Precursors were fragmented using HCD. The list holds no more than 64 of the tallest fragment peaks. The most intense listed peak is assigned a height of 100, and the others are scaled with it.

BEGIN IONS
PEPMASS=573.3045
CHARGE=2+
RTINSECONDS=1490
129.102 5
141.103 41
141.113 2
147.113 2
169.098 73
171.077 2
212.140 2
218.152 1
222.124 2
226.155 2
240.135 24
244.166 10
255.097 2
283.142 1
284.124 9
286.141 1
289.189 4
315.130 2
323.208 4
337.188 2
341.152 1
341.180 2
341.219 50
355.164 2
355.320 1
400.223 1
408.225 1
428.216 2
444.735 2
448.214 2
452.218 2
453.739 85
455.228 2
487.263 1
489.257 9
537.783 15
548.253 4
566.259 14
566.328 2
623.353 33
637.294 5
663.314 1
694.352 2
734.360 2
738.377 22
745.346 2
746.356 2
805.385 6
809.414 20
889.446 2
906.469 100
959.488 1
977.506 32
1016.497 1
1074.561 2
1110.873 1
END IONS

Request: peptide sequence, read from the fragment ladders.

The precursor is at m/z 573.3045, its charge is 2+, and its neutral mass is 1144.594 Da.

Reading from the C-terminal end, the y series starts at water plus a proton (19.018):
y1 147.113: +128.095 = K
y2 244.166: +97.053 = P
y3 341.219: +97.053 = P
y5 566.328: +225.109 = a gap that fits P + Q (order open)
y6 623.353: +57.025 = G
y7 738.377: +115.024 = D
y8 809.414: +71.037 = A
y9 906.469: +97.055 = P
y10 977.506: +71.037 = A
y11 1074.561: +97.055 = P
What remains between the final y ion and the whole peptide (MH+)? 71.04 = A

Reading the b ions from the N-terminus, with a proton (1.007) as the start:
b2 169.098: +168.091 = a gap that fits A + P (order open)
b3 240.135: +71.037 = A
b4 337.188: +97.053 = P
b5 408.225: +71.037 = A
b? 805.385: +397.160 = a gap, left open
How far from the last b ion to MH+ minus water? 322.21 = a gap, left open

These steps get as far as APAPADG[225.109]PPK, leaving the gaps open.

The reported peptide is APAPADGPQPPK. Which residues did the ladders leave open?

225.109 = PQ (calculated 225.111)
Calculated mass 1144.588 Da; observed 1144.594 Da.

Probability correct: 99%
Peak identities: y1 = 147.113, y2 = 244.166, y3 = 341.219, y5 = 566.328, y6 = 623.353, y7 = 738.377, y8 = 809.414, y9 = 906.469, y9^2 = 453.739, y10 = 977.506, y10^2 = 489.257, y11 = 1074.561, y11^2 = 537.783, b2 = 169.098, b3 = 240.135, b4 = 337.188, b5 = 408.225, b9 = 805.385, y1-H2O = 129.102, y2-H2O = 226.155, y3-H2O = 323.208, y9-NH3 = 889.446, y9-H2O^2 = 444.735, y10-H2O = 959.488, b3-H2O = 222.124, a2 = 141.103, a3 = 212.140, int. GPQ = 283.142, int. PAD = 284.124, int. APAD = 355.164, int. PAPAD = 452.218, int. PADGPQ = 566.259